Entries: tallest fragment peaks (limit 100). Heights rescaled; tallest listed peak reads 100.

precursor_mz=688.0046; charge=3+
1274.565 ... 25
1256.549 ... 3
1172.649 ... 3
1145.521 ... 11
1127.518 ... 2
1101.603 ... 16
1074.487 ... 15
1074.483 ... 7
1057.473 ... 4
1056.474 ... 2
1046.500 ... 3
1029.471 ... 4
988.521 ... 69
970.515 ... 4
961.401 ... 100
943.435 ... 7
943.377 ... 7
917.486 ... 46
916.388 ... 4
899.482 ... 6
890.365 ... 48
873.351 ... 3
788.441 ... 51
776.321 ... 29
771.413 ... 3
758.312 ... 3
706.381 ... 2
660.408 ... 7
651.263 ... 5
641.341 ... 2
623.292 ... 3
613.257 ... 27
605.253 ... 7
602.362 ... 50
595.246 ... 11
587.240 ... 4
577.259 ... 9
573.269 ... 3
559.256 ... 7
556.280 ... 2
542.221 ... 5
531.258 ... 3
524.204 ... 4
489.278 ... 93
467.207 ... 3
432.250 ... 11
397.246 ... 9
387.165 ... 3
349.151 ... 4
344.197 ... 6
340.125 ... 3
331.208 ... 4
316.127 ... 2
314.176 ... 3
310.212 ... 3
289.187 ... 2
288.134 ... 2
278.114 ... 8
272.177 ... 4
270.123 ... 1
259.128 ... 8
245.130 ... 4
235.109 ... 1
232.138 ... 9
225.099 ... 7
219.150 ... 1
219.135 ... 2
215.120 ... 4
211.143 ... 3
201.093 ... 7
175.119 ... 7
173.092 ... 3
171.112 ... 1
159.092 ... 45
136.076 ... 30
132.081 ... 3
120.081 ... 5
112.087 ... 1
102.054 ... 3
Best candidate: SHDTTAYNALAEWLGTVGR
Reliability: very strong, 99%
Could also be: nothing close
Modifications: none; Chemical formula: C90H136N26O30; Monoisotopic mass: 2060.9916 Da; Order taken from the database: S1-H2, G15-T16
Labelled peaks: [(175.119, "y1"), (232.138, "y2"), (331.208, "y3"), (489.278, "y5"), (602.362, "y6"), (788.441, "y7"), (917.486, "y8"), (988.521, "y9"), (1101.603, "y10"), (1172.649, "y11"), (225.099, "b2"), (340.125, "b3"), (542.221, "b5"), (613.257, "b6"), (776.321, "b7"), (890.365, "b8"), (961.401, "b9"), (1074.487, "b10"), (1145.521, "b11"), (573.269, "b11^2+"), (1274.565, "b12"), (771.413, "y7-NH3"), (970.515, "y9-H2O"), (595.246, "b6-H2O"), (758.312, "b7-H2O"), (1056.474, "b10-H2O"), (1127.518, "b11-H2O"), (1256.549, "b12-H2O"), (171.112, "LG internal"), (173.092, "TA internal"), (235.109, "AY internal"), (278.114, "YN internal"), (288.134, "EW-CO internal"), (316.127, "EW internal"), (349.151, "AYN internal"), (387.165, "AEW internal"), (102.054, "immonium E"), (112.087, "immonium R-NH3"), (136.076, "immonium Y"), (159.092, "immonium W")]

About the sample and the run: Digest: trypsin.